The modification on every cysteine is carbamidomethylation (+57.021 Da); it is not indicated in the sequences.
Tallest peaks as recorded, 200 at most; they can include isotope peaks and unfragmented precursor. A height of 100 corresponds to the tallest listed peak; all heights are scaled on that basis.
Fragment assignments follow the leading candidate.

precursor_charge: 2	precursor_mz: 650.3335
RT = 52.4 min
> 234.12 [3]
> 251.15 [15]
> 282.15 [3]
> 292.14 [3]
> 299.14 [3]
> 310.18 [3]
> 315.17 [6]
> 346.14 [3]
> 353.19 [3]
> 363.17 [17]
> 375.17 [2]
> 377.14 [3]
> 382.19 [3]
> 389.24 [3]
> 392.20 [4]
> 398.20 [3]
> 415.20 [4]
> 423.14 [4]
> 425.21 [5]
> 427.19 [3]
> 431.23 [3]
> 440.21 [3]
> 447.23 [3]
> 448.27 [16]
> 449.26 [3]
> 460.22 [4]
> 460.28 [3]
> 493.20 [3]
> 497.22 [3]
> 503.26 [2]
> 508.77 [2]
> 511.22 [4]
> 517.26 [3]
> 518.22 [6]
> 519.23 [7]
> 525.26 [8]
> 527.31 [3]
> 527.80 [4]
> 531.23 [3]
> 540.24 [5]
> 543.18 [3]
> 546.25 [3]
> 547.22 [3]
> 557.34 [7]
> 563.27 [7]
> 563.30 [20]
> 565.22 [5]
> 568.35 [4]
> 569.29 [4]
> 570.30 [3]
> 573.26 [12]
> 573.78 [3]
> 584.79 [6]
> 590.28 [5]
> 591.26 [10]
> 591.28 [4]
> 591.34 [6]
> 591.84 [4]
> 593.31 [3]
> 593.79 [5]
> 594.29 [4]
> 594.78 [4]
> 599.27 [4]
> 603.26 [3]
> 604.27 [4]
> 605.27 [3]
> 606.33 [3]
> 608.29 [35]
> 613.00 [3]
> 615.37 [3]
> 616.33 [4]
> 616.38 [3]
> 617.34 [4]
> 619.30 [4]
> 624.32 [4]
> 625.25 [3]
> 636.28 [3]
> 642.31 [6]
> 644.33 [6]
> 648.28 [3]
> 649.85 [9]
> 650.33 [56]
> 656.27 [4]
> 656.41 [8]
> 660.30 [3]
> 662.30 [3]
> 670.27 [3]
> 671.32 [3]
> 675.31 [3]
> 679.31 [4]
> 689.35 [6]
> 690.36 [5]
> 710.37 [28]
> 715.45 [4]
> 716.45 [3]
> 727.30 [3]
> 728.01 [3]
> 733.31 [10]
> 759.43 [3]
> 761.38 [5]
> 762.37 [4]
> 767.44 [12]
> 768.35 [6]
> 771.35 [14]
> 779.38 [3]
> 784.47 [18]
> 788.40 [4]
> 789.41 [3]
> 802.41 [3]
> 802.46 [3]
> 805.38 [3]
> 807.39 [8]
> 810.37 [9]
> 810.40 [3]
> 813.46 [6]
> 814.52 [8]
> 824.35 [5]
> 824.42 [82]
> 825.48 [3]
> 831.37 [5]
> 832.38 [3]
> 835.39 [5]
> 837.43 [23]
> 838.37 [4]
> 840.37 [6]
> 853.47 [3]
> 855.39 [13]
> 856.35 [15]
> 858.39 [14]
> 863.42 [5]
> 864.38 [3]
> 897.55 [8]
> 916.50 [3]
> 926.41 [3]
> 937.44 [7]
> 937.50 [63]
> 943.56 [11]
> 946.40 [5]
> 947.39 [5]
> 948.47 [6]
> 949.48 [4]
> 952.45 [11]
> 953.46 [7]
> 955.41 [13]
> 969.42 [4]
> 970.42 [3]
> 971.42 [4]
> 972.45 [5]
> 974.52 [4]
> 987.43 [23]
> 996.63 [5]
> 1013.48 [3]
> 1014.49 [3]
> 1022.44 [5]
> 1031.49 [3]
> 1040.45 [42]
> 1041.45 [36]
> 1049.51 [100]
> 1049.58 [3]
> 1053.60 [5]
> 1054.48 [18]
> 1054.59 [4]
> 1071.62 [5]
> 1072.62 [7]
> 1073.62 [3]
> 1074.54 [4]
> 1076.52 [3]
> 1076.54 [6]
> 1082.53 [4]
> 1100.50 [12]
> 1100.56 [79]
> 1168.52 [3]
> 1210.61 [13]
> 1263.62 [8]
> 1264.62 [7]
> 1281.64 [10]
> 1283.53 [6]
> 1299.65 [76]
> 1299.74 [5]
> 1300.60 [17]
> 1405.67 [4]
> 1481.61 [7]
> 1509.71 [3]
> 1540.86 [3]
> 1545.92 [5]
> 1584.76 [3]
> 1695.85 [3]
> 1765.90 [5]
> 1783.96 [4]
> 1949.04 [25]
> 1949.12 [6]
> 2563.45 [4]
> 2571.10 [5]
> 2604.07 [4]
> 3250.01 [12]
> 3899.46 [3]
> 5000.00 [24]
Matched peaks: 448.27 y4, 563.30 y5, 710.37 y6, 824.42 y7, 937.50 y8, 1100.56 y9, 363.17 b3, 807.39 y7-NH3, 1210.61 y10-H2O, 346.14 b3-NH3, 573.26 b5-NH3, 650.33 precursor++
Putative IDs:
#1 AQYINFDTSLK (firm)
Mods: none; Chemical formula: C59H90N14O19; Precursor mass error: +1.4 ppm; Bond coverage: 6 of 10
Likely co-fragmented peptide: LFGESDIDSYR/2 at m/z 651.31, with 540.24 y4, 762.37 b7, 768.35 y6, 855.39 y7, 1041.45 y9

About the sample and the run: Organism(s): Adineta vaga. The proteins underwent trypsin digestion. Instrument of acquisition: timsTOF Pro.